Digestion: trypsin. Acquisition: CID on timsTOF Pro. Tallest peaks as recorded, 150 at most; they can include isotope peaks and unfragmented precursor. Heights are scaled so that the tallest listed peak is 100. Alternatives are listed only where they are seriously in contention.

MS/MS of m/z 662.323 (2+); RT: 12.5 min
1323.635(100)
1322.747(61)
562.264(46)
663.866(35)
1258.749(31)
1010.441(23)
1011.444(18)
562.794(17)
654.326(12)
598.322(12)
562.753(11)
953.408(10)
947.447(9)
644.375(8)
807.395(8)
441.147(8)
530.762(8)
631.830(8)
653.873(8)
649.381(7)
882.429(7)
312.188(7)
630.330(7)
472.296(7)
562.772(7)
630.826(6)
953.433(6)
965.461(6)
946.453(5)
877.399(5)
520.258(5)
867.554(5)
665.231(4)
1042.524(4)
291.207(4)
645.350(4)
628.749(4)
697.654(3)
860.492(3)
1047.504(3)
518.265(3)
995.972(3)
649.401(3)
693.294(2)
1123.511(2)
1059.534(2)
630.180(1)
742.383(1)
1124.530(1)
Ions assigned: 693.294 y5, 953.433 y7 +M(+15.99)I, 1010.441 y8 +G, 1123.511 y9 +I, 562.264 y9++, 518.265 b5, 742.383 y6-CH4SO, 1323.635 p, 1011.444 y8 iso1
Possible peptides:
1. SIIGM(+15.99)IDM(+15.99)FHK - fair
Observed mass: 1322.631 Da